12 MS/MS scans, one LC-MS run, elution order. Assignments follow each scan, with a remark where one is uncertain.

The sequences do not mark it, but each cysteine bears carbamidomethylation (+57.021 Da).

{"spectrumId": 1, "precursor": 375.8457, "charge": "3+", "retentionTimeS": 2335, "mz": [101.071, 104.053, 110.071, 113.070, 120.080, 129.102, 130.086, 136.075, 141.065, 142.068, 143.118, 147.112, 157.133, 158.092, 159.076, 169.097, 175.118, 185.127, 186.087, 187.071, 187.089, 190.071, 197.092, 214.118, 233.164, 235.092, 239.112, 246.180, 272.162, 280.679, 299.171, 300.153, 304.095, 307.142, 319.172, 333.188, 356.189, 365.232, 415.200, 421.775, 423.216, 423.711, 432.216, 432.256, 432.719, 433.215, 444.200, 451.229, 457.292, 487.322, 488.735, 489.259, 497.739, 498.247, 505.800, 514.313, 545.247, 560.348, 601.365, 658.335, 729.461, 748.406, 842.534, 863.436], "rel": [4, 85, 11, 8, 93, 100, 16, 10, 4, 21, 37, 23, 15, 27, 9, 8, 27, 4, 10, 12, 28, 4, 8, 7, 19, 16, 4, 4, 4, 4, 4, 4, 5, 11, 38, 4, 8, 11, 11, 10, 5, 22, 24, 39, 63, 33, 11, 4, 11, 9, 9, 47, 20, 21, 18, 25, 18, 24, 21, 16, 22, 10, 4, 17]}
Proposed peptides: {"MMN(+0.98)GMKLSGR": 0.99}
Chemical formula: C44H80N14O14S3
Calculated monoisotopic mass: 1124.5141 Da
Error: +1.1 ppm
Neutral mass: 1124.515 Da
Assignments:
104.053,imm M
158.092,y1-17
175.118,y1
235.092,a2
272.162,y5-17(2+)
280.679,y5(2+)
304.095,int MN(+0.98)G
319.172,y3
423.216,y8-18(2+)
423.711,y8-17(2+)
432.216,y8(2+)
432.256,y4
488.735,y9-18(2+)
497.739,y9(2+)
560.348,y5
748.406,y7
863.436,y8

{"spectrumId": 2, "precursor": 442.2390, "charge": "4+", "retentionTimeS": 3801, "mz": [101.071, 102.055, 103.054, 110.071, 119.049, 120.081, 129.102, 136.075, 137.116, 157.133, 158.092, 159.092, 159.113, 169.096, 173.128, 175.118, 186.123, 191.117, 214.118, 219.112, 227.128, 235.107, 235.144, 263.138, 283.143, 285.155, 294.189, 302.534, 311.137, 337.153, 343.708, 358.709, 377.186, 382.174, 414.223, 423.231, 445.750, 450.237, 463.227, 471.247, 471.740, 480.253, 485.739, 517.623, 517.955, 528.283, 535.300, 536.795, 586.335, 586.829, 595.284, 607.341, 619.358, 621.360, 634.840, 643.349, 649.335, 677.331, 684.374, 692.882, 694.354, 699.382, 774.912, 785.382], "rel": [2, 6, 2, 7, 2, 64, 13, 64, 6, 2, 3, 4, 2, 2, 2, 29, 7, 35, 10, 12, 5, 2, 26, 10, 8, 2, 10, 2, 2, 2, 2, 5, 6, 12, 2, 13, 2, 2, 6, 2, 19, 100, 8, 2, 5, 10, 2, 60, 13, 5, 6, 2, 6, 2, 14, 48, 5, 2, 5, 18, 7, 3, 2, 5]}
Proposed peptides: {"AFYVNVLNEEQRKR": 0.99}
Chemical formula: C78H124N24O23
Calculated monoisotopic mass: 1764.9271 Da
Error: -0.1 ppm
Neutral mass: 1764.927 Da
Assignments:
101.071,imm Q
102.055,imm E
120.081,imm F
136.075,imm Y
158.092,y1-17
175.118,y1
186.123,int VN-28
191.117,a2
214.118,int VN
219.112,b2
235.144,int YV-28
263.138,int YV
283.143,int FY-28
294.189,y4(2+)
311.137,int FY
358.709,y5(2+)
382.174,b3
414.223,y6-18(2+)
423.231,y6(2+)
471.247,y7-18(2+)
471.740,y7-17(2+)
480.253,y7(2+)
528.283,y8-17(2+)
536.795,y8(2+)
595.284,b5
634.840,y10-17(2+)
643.349,y10(2+)
677.331,b6-17
684.374,y11-17(2+)
692.882,y11(2+)
694.354,b6
699.382,y5-17

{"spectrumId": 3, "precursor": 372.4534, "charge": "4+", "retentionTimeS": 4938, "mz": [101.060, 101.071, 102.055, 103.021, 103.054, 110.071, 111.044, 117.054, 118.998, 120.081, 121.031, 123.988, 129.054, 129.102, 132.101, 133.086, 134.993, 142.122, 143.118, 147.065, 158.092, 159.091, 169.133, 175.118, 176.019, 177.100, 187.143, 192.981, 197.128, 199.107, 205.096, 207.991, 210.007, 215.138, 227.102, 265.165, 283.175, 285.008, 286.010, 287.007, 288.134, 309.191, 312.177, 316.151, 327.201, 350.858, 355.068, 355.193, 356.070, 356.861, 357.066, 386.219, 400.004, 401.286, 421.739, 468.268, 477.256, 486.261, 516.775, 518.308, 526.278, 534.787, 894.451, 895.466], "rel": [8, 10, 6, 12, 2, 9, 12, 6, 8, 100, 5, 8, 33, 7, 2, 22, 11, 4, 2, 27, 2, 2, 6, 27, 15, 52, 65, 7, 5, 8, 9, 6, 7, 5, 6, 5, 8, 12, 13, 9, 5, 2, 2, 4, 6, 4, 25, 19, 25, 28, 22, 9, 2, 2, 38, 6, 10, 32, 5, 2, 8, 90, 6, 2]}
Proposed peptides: {"GFTIPEAFRGVHR": 0.99}
Chemical formula: C68H103N21O17
Calculated monoisotopic mass: 1485.7841 Da
Error: +0.3 ppm
Neutral mass: 1485.784 Da
Assignments:
102.055,imm E
110.071,imm H
120.081,imm F
158.092,y1-17
175.118,y1
177.100,a2
187.143,int TI-28
197.128,int TI-18
199.107,int PE-28
205.096,b2
215.138,int TI
227.102,int PE
288.134,b3-18
312.177,y2
356.861,y9(3+)
386.219,y6(2+)
421.739,y7(2+)
468.268,y4
477.256,y12(3+)
486.261,y8(2+)
526.278,y9-17(2+)
534.787,y9(2+)

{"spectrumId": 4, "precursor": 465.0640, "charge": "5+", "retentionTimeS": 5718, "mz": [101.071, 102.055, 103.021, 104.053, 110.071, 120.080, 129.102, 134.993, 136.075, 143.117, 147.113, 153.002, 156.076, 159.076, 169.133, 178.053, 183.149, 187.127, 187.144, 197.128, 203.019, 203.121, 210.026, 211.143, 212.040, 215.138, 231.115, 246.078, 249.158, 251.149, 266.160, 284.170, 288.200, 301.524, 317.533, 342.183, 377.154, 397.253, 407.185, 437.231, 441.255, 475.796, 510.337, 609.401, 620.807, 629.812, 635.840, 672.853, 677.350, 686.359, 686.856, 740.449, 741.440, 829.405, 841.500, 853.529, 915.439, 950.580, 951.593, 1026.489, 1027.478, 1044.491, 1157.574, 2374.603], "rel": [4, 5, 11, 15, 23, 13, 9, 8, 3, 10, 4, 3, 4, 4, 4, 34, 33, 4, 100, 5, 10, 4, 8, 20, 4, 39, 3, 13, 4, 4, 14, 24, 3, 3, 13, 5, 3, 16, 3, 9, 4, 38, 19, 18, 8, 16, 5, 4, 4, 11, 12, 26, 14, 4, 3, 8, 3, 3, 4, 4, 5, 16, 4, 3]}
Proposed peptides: {"TLEDGKKEAAASGLPLMVIIHK": 0.90}
Chemical formula: C103H177N27O31S
Calculated monoisotopic mass: 2320.2825 Da
Error: +0.5 ppm
Neutral mass: 2320.284 Da
Assignments:
102.055,imm E
104.053,imm M
110.071,imm H
129.102,y1-18
147.113,y1
159.076,int AS
183.149,int LP-28
187.144,a2
197.128,b2-18
203.121,int MV-28
211.143,int LP
215.138,b2
231.115,int MV
251.149,int IH
266.160,y2-18
284.170,y2
317.533,y8(3+)
342.183,int PLM
397.253,y3
475.796,y8(2+)
510.337,y4
609.401,y5
620.807,b13-18(2+)
629.812,b13(2+)
677.350,b14-18(2+)
686.359,b14(2+)
686.856,b14(2+) 13C
740.449,y6
853.529,y7
950.580,y8

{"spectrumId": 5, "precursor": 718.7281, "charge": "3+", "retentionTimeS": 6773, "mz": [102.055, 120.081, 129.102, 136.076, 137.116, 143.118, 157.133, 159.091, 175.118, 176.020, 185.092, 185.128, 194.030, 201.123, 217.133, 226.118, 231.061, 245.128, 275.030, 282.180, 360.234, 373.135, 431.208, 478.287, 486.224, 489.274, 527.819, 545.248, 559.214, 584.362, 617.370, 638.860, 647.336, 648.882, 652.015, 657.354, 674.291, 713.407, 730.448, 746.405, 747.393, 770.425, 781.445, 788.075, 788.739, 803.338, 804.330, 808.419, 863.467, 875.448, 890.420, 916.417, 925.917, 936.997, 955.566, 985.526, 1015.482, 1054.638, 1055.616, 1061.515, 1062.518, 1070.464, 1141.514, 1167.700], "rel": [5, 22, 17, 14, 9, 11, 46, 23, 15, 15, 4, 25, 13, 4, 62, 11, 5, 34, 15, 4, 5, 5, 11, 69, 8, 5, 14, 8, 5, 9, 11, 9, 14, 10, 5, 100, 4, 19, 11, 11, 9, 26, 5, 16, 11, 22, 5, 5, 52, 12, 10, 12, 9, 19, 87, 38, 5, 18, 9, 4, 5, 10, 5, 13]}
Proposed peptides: {"ALPFWNEEIVPQIKEGKR": 0.99}
Chemical formula: C100H156N26O27
Calculated monoisotopic mass: 2153.1633 Da
Error: -0.4 ppm
Neutral mass: 2153.162 Da
Assignments:
102.055,imm E
120.081,imm F
157.133,a2
159.091,imm W
175.118,y1
185.128,b2
217.133,int PF-28
226.118,int PQ
245.128,int PF
282.180,b3
360.234,y3
373.135,int NEE
431.208,int PFW
478.287,y8(2+)
489.274,y4
527.819,y9(2+)
545.248,int PFWN
559.214,int WNEE
584.362,y10(2+)
617.370,y5
648.882,y11(2+)
657.354,y16(3+)
674.291,int PFWNE
713.407,y12(2+)
730.448,y6
770.425,y13(2+)
803.338,int PFWNEE
863.467,y14(2+)
936.997,y15(2+)
955.566,y8
985.526,y16(2+)
1054.638,y9

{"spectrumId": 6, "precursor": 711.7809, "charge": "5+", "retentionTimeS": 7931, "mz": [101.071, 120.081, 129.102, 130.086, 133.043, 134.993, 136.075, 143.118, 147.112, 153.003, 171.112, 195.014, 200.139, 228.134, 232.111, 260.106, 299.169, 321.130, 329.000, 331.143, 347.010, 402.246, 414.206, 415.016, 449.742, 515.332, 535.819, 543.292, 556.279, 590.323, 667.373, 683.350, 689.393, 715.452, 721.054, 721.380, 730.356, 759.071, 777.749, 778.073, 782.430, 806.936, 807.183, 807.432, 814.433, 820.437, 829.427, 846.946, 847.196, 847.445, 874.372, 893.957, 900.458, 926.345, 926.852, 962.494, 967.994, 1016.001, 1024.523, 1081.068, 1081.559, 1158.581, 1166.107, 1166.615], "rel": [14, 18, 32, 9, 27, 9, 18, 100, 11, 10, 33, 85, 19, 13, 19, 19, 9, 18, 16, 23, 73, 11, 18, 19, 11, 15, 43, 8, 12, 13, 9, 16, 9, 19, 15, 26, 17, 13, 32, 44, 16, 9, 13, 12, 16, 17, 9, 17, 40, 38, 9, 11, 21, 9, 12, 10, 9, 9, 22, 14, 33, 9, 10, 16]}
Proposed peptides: {"AVCVLKGDGPVQGIINFEQKESN(+0.98)GPVKVWGSIK": 0.80}
Neutral mass: 3553.868 Da
Assignments:
101.071,imm Q
120.081,imm F
129.102,y1-18
130.086,y1-17
133.043,imm C(cam)
143.118,a2
147.112,y1
171.112,b2
299.169,int QGI
331.143,b3
535.819,y10(2+)
543.292,b5
590.323,y5
683.350,y18(3+)
689.393,y6
721.054,y19(3+)
777.749,y21(3+)
820.437,y22(3+)
893.957,y16(2+)
900.458,b9
1016.001,y18-17(2+)
1024.523,y18(2+)
1081.068,y19(2+)
1166.107,y21(2+)
1166.615,y21(2+) 13C

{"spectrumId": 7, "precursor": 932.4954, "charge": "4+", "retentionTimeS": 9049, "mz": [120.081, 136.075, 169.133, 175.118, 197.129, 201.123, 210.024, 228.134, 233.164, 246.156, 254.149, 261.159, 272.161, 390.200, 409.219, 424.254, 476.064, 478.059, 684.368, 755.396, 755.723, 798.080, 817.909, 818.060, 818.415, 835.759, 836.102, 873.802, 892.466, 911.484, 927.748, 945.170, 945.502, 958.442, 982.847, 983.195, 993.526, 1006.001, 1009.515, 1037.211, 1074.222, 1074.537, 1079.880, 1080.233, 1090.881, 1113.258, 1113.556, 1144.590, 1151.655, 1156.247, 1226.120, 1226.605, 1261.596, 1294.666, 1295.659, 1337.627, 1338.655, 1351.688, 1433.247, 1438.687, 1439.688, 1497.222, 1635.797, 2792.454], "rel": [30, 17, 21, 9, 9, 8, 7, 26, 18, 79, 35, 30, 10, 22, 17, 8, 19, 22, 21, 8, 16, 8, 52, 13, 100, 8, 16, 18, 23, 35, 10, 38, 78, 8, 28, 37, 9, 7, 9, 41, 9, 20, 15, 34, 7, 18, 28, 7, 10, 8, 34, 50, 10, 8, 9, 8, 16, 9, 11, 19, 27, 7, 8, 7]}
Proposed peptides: {"FLEVQYLTGGLIEPDTPGRVPLDEALQRGTVDAR with an M+1 precursor": 0.90}
Chemical formula: C165H265N45O53
Calculated monoisotopic mass: 3724.9424 Da
Neutral mass: 3725.952 Da (M+1 peak)
Assignments:
120.081,imm F
136.075,imm Y
175.118,y1
228.134,int GGL
233.164,a2
246.156,y2
254.149,int LTG-18
261.159,b2
272.161,int LTG
390.200,b3
684.368,y19(3+)
798.080,y22(3+)
835.759,y23(3+)
892.466,y25(3+)
911.484,y26(3+)
927.748,p-18(4+)
945.170,y27(3+)
945.502,y27(3+) 13C
982.847,y28(3+)
1037.211,y29(3+)
1079.880,y30(3+)

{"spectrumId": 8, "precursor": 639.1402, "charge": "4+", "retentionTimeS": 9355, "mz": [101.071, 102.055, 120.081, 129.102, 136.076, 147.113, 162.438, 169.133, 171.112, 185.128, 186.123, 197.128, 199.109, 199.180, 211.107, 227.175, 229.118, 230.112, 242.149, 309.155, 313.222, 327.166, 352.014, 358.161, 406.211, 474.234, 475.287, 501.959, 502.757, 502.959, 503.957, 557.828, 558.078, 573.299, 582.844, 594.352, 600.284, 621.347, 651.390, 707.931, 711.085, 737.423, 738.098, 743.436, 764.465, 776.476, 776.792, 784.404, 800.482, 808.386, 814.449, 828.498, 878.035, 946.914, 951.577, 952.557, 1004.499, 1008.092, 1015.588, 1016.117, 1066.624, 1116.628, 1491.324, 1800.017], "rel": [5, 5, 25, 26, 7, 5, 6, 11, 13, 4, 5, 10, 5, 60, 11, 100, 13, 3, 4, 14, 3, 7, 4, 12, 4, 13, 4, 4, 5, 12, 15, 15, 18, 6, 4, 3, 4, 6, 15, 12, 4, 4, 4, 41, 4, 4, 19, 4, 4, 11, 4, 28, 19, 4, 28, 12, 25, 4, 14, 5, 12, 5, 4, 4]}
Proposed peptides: {"ILVPTQFVGAIIGKEGLTIKNITK": 0.99}
Chemical formula: C119H205N29O32
Calculated monoisotopic mass: 2552.5305 Da
Error: +0.4 ppm
Neutral mass: 2552.532 Da
Assignments:
101.071,imm Q
102.055,imm E
120.081,imm F
129.102,y1-18
147.113,y1
169.133,int VP-28
171.112,int IG
185.128,int AI
186.123,int GK
197.128,int VP
199.109,int PT
199.180,a2
227.175,b2
230.112,int TQ
242.149,int GAI
309.155,int PTQ-18
327.166,int PTQ
474.234,int PTQF
475.287,y4
557.828,y21(4+)
558.078,y21(4+) 13C
573.299,int PTQFV
651.390,y12(2+)
707.931,y13(2+)
711.085,y20(3+)
743.436,y21(3+)
764.465,y14(2+)
776.476,y22(3+)
800.482,y7-17
828.498,y16(2+)
878.035,y17(2+)
951.577,y18(2+)
1015.588,y19(2+)

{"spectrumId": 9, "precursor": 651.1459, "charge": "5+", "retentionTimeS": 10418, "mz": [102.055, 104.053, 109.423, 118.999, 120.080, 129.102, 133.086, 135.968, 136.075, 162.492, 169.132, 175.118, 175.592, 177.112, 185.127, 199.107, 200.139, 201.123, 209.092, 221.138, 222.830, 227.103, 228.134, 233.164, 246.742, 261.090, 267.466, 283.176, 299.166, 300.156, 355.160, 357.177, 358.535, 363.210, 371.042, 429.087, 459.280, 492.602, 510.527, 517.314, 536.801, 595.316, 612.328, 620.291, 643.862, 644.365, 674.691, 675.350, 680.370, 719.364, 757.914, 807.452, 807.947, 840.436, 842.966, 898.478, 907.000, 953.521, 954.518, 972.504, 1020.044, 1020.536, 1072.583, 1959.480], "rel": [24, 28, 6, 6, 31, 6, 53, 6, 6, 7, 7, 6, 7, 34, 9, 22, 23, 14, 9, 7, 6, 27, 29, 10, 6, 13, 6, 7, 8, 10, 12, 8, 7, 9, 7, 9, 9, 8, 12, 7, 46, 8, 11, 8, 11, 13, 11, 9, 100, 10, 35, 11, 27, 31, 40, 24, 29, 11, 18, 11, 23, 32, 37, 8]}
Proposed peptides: {"NLEALALDLMEPEQAVDLTLPKVEAMNKR": 0.90}
Chemical formula: C141H239N37O46S2
Calculated monoisotopic mass: 3250.6941 Da
Error: -0.3 ppm
Neutral mass: 3250.693 Da
Assignments:
102.055,imm E
104.053,imm M
175.118,y1
185.127,int AL
199.107,int EP-28
200.139,a2
209.092,int EP-18
227.103,int EP
228.134,b2
261.090,int ME
300.156,int ALD
355.160,int PEQ
357.177,b3
536.801,y9(2+)
595.316,b6-17
612.328,b6
643.862,y11(2+)
644.365,y11(2+) 13C
680.370,y18(3+)
757.914,y13(2+)
807.452,y14(2+)
840.436,b8
842.966,y15(2+)
898.478,y16-17(2+)
907.000,y16(2+)
953.521,b9
1020.044,y18(2+)
1072.583,y9

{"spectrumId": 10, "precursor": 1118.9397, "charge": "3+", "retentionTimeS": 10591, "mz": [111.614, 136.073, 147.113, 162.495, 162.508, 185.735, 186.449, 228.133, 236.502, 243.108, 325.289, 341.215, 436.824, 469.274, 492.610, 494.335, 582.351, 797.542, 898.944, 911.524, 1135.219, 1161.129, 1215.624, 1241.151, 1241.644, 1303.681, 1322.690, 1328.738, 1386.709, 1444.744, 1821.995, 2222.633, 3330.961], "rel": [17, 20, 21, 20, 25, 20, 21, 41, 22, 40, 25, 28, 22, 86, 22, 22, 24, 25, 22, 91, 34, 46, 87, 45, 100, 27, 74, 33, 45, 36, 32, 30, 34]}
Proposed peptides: {"LLNQLQYCEEAGIPLVAIIGEQELKDGVIK with an M+1 precursor": 0.90}
Chemical formula: C150H249N37O47S
Calculated monoisotopic mass: 3352.7952 Da
Neutral mass: 3353.797 Da (M+1 peak)
Assignments:
136.073,imm Y
147.113,y1
228.133,int LN
243.108,int NQ
341.215,b3
469.274,b4
582.351,b5
911.524,y17(2+)
1161.129,y22(2+)
1215.624,y11
1241.151,y23(2+)
1241.644,y23(2+) 13C
1322.690,y24(2+)
1328.738,y12
1386.709,y25(2+)

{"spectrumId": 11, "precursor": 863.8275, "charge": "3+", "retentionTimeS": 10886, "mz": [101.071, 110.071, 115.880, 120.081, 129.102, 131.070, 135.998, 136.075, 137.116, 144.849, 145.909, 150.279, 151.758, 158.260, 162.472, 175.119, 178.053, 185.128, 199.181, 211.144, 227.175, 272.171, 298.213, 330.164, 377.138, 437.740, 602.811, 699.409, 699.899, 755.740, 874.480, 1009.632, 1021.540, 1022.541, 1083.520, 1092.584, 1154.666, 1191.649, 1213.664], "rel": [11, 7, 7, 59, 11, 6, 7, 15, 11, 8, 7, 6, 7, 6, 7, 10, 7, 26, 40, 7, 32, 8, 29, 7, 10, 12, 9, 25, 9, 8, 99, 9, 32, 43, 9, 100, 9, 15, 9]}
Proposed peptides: {"ILALEKLGAVFNQVAFPLQYTPR with an M+1 precursor": 0.90}
Chemical formula: C123H194N30O31
Calculated monoisotopic mass: 2587.4526 Da
Neutral mass: 2588.461 Da (M+1 peak)
Assignments:
101.071,imm Q
120.081,imm F
136.075,imm Y
175.119,y1
185.128,int LA
199.181,a2
211.144,int PL
227.175,b2
272.171,y2
298.213,b3
437.740,y7(2+)
699.409,b13(2+)
874.480,y7
1021.540,y8
1022.541,y8 13C
1092.584,y9
1191.649,y10

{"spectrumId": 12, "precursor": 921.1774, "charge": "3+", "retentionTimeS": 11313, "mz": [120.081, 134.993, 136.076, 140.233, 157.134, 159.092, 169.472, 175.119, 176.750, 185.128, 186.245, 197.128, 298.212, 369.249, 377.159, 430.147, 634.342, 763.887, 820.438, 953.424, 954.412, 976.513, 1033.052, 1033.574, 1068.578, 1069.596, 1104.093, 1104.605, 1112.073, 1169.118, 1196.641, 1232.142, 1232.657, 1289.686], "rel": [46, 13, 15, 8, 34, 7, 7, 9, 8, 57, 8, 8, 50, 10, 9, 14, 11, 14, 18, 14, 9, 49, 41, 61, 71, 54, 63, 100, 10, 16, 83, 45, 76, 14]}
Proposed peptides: {"ALLAGQAALLQALMELAPASAPARDAAR with an M+1 precursor": 0.90}
Chemical formula: C120H206N36O36S
Calculated monoisotopic mass: 2759.5116 Da
Neutral mass: 2760.510 Da (M+1 peak)
Assignments:
157.134,a2
175.119,y1
185.128,b2
298.212,b3
369.249,b4
763.887,y15(2+)
820.438,y16(2+)
976.513,y19(2+)
1033.052,y20(2+)
1068.578,y21(2+)
1104.093,y22(2+)
1196.641,y24(2+)
1232.142,y25(2+)

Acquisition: The sample originates from Homo sapiens. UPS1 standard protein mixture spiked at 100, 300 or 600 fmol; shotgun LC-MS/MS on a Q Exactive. The sample: material: UPS1 protein standard spike-in; dose: 100 fmol UPS1; method: Q Exactive shotgun LC-MS/MS. The peptides result from digestion with trypsin. Fragmentation: HCD.